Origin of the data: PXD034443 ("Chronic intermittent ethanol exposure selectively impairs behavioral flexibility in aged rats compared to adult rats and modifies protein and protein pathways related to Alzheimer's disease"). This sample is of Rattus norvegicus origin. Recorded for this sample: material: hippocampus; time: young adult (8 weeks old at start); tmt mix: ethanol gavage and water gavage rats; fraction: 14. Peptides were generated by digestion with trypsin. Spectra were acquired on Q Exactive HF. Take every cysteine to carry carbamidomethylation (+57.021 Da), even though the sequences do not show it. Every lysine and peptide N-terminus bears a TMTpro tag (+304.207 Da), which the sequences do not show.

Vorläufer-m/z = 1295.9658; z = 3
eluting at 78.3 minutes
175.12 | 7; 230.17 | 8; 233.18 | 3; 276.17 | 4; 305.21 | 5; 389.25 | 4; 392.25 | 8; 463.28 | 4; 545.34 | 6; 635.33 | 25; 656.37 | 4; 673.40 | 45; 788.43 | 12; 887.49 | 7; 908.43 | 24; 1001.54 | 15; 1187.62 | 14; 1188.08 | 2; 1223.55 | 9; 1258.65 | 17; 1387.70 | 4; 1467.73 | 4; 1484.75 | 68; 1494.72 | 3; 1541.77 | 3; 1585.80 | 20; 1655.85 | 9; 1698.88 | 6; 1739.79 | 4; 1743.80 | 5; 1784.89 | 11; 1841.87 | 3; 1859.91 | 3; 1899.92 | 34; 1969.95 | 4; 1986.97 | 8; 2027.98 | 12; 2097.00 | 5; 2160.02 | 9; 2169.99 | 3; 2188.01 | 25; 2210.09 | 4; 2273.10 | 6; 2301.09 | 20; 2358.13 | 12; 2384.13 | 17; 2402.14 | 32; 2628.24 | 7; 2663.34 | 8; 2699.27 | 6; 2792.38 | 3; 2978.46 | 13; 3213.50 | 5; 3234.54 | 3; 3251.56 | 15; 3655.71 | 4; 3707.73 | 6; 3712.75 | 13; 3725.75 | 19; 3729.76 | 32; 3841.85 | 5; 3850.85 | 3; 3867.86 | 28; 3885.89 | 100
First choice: SAGDGTDWEKEDQCLTPEAWNVDQGVITR
Conf.: very high, 99%
Lower-ranked matches: -
Mods: only the fixed ones | Calculated monoisotopic mass: 3884.8772 Da | Mass error: -0.4 ppm | Share of listed intensity explained: 80% | Bonds covered: 24 of 28 | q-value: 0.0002 | Measured neutral mass: 3884.876 Da
Fragment annotation: 175.12 = y1; 276.17 = y2; 305.21 = whole tag; 389.25 = y3; 392.25 = b1; 463.28 = b2; 545.34 = y5; 635.33 = b4; 656.37 = y6-NH3; 673.40 = y6; 788.43 = y7; 887.49 = y8; 908.43 = b7; 1001.54 = y9; 1187.62 = y10; 1223.55 = b9; 1258.65 = y11; 1387.70 = y12; 1467.73 = y13-NH3; 1484.75 = y13; 1585.80 = y14; 1655.85 = b10; 1698.88 = y15; 1784.89 = b11; 1899.92 = b12; 1969.95 = y17-NH3; 1986.97 = y17; 2027.98 = b13; 2160.02 = a14; 2169.99 = b14-H2O; 2188.01 = b14; 2273.10 = a15; 2301.09 = b15; 2384.13 = b16-H2O; 2402.14 = b16; 2628.24 = b18; 2663.34 = y20; 2699.27 = b19; 2792.38 = y21; 2978.46 = y22; 3213.50 = b23; 3234.54 = y25-NH3; 3251.56 = y25; 3885.89 = p